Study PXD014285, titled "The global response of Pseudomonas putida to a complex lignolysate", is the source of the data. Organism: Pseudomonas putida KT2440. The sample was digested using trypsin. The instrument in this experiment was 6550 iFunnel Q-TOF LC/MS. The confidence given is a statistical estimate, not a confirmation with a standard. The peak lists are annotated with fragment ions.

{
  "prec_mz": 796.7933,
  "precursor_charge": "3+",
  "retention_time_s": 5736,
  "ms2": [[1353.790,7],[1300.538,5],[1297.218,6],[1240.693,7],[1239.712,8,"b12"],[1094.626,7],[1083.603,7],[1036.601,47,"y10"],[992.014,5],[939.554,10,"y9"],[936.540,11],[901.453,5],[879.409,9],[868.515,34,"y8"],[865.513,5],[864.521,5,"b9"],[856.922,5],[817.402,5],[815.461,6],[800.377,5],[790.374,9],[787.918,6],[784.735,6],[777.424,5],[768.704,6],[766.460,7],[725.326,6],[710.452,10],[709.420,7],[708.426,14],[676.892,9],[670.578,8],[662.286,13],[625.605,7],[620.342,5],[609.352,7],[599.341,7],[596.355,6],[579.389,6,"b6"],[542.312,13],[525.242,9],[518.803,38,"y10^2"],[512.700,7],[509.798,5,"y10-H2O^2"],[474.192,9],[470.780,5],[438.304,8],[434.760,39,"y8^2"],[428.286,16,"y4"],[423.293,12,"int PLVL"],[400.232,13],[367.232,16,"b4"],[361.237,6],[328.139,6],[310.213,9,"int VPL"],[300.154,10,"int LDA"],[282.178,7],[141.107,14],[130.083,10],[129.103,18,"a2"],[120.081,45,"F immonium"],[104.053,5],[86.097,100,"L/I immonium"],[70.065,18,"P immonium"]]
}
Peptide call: GVPLVLDAVIDFLPAPTEIPAIK
ID confidence: 90%
PTMs: none | Molecular formula: C114H186N24O31 | Mass error: -5.7 ppm | Intensity explained: 56% | Protein match: Elongation factor G 1 (fusA, Q88QN8) | Neutral mass: 2387.358 Da | Order not fixed by the main ion series: G1-L4, V5-L6, D7-V9, I10-F12, P16-I19, P20-K23